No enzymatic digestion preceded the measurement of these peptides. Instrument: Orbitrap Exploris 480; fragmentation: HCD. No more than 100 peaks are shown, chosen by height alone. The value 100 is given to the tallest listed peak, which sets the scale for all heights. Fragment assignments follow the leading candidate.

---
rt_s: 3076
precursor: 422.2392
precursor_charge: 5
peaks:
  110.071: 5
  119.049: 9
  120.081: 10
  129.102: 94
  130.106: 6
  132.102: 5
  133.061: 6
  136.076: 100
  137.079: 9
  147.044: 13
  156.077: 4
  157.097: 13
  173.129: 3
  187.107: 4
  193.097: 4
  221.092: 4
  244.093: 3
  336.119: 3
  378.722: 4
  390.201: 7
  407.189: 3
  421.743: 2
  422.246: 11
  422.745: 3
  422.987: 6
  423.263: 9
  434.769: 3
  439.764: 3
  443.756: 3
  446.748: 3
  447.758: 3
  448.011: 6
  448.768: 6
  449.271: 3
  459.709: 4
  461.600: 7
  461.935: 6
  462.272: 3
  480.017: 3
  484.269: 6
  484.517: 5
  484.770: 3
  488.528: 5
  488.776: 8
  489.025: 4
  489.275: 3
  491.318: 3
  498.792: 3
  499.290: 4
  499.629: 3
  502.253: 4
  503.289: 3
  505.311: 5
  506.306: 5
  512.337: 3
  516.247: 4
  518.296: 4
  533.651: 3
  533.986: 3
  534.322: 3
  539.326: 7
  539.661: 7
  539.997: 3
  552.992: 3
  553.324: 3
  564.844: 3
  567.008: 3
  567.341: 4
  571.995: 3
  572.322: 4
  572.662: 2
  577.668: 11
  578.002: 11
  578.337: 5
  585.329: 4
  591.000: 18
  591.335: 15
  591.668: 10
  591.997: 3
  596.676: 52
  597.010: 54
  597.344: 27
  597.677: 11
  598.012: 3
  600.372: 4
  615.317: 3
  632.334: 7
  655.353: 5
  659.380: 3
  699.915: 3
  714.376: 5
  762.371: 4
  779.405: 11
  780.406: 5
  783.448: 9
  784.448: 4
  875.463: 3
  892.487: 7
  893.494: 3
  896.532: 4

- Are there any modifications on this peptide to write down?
  No, nothing to report.

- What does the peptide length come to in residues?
  A total of 18 residues.

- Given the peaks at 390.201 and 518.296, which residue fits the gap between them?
  Gap: 128.095 | Match: lysine (K) | Residue mass: 128.095

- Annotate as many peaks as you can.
  133.061 y1, 390.201 y3, 518.296 y4, 632.334 y5, 779.405 y6, 892.487 y7, 446.748 y7²⁺, 503.289 y8²⁺, 567.341 y9²⁺, 506.306 y12³⁺, 539.326 y13³⁺, 577.668 y14³⁺, 596.676 y15³⁺, 157.097 b2, 244.093 y2-H2O, 762.371 y6-NH3, 875.463 y7-NH3, 129.102 a2, 193.097 internal YG-CO, 221.092 internal YG, 336.119 internal YGD, 120.081 immonium F, 136.076 immonium Y, 130.106 a2+i, 137.079 immonium Y+i, 539.661 y13³⁺+i, 539.997 y13³⁺+2i, 578.002 y14³⁺+i, 578.337 y14³⁺+2i, 597.010 y15³⁺+i, 597.344 y15³⁺+2i, 597.677 y15³⁺+3i, 780.406 y6+i, 893.494 y7+i

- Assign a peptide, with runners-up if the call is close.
  GVYGDVQRVKILFNKKEN
Confidence: 99%
Also possible: none close

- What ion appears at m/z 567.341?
  Peak m/z 567.341 -> y9²⁺: the last 9 residues (KILFNKKEN), charge 2+.